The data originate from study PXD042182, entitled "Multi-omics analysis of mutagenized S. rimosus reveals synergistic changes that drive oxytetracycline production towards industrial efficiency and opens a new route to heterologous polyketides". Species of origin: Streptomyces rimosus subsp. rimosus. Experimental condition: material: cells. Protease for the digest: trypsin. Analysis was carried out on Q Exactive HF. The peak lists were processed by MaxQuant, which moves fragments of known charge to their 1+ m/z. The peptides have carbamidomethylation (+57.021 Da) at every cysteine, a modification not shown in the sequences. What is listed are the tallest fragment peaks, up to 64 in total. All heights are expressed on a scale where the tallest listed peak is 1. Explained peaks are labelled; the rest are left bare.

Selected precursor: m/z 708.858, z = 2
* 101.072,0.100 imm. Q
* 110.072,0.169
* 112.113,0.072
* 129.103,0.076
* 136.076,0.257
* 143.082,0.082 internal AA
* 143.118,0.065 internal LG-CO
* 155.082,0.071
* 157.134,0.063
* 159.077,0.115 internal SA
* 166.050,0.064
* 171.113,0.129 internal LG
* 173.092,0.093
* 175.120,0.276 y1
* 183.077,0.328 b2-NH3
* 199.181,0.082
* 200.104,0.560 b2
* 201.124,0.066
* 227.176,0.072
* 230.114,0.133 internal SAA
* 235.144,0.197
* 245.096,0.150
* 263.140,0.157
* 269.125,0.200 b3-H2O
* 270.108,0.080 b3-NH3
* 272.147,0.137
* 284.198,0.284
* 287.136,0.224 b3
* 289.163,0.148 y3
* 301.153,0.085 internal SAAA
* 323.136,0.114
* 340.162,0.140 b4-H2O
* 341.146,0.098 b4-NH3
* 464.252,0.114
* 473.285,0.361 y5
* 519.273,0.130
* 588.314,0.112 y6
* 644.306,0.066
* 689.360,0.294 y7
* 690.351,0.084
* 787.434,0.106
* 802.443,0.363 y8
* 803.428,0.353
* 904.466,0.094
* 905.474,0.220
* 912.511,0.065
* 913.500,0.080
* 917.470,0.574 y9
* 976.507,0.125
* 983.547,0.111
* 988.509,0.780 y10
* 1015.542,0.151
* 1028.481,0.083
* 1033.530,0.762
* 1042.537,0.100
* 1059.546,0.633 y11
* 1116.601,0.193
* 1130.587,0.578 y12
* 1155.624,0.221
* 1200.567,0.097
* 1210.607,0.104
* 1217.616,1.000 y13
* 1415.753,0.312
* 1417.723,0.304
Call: AQSAAADLTDALGGR
Chance of being right: 99%
Calculated monoisotopic mass: 1415.7005 Da
Bond coverage: 11 of 14
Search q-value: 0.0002
From protein: Xylulose kinase (xylB3, A0ABY3Z861)
Residues: 96-110
Taxon: Streptomyces rimosus
Measured neutral mass: 1415.701 Da
Residues whose order the peaks leave open: A1-Q2, A11-L12